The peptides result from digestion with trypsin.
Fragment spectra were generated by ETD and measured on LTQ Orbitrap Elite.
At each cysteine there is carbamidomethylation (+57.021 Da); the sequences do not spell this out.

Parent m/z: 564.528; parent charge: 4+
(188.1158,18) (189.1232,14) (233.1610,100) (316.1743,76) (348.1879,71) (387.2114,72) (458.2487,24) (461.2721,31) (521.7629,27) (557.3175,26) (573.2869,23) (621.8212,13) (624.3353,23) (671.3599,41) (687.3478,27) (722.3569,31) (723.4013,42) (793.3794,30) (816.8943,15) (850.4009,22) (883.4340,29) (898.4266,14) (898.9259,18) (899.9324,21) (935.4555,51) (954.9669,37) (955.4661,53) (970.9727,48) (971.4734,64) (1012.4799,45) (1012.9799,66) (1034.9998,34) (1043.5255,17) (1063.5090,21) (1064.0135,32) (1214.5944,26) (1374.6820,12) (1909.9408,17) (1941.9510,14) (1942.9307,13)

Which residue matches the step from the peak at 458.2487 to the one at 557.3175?
The match is valine (V): gap 99.0688, residue mass 99.0684.

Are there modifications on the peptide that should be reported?
None.

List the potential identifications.
KSDIYVCMISYAHNVAAQGK
Chance of being right: 0.99
Not ruled out: -

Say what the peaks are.
188.1158 -> z2 | 316.1743 -> z3 | 387.2114 -> z4 | 458.2487 -> z5 | 557.3175 -> z6 | 671.3599 -> z7 | 521.7629 -> z10++ | 621.8212 -> z12++ | 687.3478 -> z13++ | 816.8943 -> z15++ | 898.4266 -> z16++ | 954.9669 -> z17++ | 1012.4799 -> z18++ | 233.1610 -> c2 | 348.1879 -> c3 | 461.2721 -> c4 | 624.3353 -> c5 | 723.4013 -> c6 | 883.4340 -> c7 | 1214.5944 -> c10 | 793.3794 -> c13++ | 850.4009 -> c14++ | 899.9324 -> c15++ | 935.4555 -> c16++ | 970.9727 -> c17++ | 1034.9998 -> c18++ | 1063.5090 -> c19++ | 189.1232 -> z2+H | 1043.5255 -> z10+H | 1374.6820 -> z13+H | 1909.9408 -> z17+H | 898.9259 -> z16++ 13C | 955.4661 -> z17++ 13C | 971.4734 -> c17++ 13C | 1012.9799 -> z18++ 13C | 1064.0135 -> c19++ 13C

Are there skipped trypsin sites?
The missed-cleavage count is 1, with no cut after K1.

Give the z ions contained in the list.
z2, z3, z4, z5, z6, z7, z10, z12, z13, z15, z16, z17 and z18.

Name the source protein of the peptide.
Rab GDP dissociation inhibitor alpha (Gdi1, P50396), residues 329 to 348.